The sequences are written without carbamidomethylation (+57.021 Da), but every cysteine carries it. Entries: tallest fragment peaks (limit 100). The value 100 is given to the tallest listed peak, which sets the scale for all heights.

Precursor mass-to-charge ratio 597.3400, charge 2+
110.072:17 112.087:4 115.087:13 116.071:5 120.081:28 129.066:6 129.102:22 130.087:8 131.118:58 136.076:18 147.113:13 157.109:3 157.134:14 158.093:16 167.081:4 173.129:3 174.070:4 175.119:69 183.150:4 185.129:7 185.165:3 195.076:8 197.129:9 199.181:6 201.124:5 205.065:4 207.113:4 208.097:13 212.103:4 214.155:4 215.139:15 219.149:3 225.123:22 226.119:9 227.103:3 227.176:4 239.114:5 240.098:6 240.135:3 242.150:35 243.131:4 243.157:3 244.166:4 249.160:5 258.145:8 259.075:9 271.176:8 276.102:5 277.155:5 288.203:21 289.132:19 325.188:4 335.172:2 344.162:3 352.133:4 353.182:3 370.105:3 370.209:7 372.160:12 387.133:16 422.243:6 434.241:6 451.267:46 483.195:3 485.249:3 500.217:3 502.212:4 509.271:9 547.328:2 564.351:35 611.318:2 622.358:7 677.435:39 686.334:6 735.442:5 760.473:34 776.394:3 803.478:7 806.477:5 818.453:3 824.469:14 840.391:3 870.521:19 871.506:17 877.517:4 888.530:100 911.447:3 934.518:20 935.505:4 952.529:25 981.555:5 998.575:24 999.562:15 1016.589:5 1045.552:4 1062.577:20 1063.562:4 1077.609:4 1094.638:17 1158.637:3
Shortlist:
* LQQM[Oxidation]LLYLR (confident)
Calculated monoisotopic mass: 1192.6638 Da; Precursor error: +1.4 ppm; Protein match: Uncharacterized protein LOC126912247 (LOC126912247, A0A9R0E6N8); Protein positions: 233-241; Neutral mass: 1192.665 Da
Labelled peaks:
ion	m/z
R-NH3 immonium	112.087
Y immonium	136.076
y1-H2O	157.109
y1-NH3	158.093
y1	175.119
a2	214.155
b2-NH3	225.123
b2	242.150
y2-NH3	271.176
y2	288.203
b3-NH3	353.182
b3	370.209
y3-NH3	434.241
y3	451.267
b4-NH3	500.217
y4-NH3	547.328
y4	564.351
y5	677.435
y6-CH4SO	760.473
y6	824.469
y7-CH4SO	888.530
y7-NH3	935.505
y7	952.529
y8-CH4SO	1016.589
y8-NH3	1063.562

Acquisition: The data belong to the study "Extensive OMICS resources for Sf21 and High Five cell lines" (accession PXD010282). The study covers Spodoptera frugiperda and Trichoplusia ni. Protein digestion was performed with trypsin. Charge deconvolution was applied to those fragments whose charge was readable.